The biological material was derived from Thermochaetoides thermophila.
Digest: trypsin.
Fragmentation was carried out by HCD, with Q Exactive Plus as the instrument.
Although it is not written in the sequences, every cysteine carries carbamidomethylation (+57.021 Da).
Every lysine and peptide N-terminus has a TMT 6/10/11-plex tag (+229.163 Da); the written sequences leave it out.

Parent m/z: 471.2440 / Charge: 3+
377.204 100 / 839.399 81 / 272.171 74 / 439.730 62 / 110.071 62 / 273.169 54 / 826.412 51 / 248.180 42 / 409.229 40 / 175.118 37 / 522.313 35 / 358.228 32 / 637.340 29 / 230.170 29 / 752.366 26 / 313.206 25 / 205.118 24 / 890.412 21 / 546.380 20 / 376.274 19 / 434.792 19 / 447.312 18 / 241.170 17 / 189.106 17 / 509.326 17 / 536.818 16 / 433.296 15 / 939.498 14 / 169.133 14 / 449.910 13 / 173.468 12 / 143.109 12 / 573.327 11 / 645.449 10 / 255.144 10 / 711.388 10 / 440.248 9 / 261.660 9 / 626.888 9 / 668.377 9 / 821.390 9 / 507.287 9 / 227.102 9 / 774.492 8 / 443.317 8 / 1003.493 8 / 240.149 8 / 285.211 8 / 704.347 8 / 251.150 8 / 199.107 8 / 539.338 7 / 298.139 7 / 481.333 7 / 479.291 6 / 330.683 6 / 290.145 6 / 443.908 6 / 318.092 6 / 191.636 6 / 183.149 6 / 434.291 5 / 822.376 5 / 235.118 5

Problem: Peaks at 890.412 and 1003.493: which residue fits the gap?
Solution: The interval measures 113.081 and matches leucine or isoleucine (L/I), residue mass 113.084.

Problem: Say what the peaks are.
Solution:
m/z 175.118: y1 +R
m/z 272.171: y2 +P
m/z 409.229: y3 +H
m/z 205.118: y3^2
m/z 522.313: y4 +L
m/z 261.660: y4^2
m/z 637.340: y5 +D
m/z 752.366: y6 +D
m/z 839.399: y7 +S
m/z 377.204: b1 +M[+15.9949]
m/z 573.327: b3 +PV
m/z 890.412: b6 +SDD
m/z 1003.493: b7 +L
m/z 255.144: y2-NH3
m/z 821.390: y7-H2O
m/z 822.376: y7-NH3
m/z 509.326: b3-CH4SO
m/z 711.388: b5-CH4SO
m/z 826.412: b6-CH4SO
m/z 939.498: b7-CH4SO
m/z 449.910: precursor-CH4SO^3
m/z 235.118: int(HP)
m/z 251.150: int(LH)
m/z 318.092: int(SDD)
m/z 110.071: immonium H
m/z 230.170: intact tag

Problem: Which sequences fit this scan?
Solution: M[+15.9949]PVSDDLHPR
Confidence: confident, 99%

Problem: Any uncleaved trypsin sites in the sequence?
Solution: None present.

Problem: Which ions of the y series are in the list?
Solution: y1, y2, y3, y4, y5, y6 and y7.